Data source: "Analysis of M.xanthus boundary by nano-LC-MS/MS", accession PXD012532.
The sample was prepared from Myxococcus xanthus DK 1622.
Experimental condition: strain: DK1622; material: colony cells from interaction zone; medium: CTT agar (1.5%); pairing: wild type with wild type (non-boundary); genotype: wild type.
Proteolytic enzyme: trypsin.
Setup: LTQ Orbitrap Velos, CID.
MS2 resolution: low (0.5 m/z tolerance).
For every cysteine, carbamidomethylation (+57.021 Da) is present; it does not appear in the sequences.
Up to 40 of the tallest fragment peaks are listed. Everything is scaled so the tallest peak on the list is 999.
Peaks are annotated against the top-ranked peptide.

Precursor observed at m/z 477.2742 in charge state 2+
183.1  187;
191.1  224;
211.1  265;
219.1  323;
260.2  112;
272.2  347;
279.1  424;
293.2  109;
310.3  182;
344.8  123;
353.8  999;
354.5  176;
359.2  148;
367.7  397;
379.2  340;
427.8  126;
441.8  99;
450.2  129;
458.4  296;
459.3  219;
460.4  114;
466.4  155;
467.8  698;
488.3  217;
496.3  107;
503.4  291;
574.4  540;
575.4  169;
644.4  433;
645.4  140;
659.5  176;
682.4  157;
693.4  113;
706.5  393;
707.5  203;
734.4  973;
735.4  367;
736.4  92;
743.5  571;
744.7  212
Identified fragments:
y2 +PR	272.2
y4 +SE	488.3
y6 +GV	644.4
y7 +V	743.5
b2 +PL	211.1
b3 +V	310.3
b5 +GV	466.4
b7 +SE	682.4
a2	183.1
precursor-H2O++	467.8
y6 isotope	645.4
y7 isotope	744.7
Candidate: PLVGVSEPR
ID confidence: 0.98
Calculated mass: 952.5342 Da | Error: -0.3 ppm | Share of listed intensity explained: 31% | Bonds covered: 4 of 8 | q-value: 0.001 | Source protein: Lipoprotein (MXAN_7039, Q1CWS1) | Location: 944-952 | Taxon: Myxococcus xanthus | Observed mass: 952.534 Da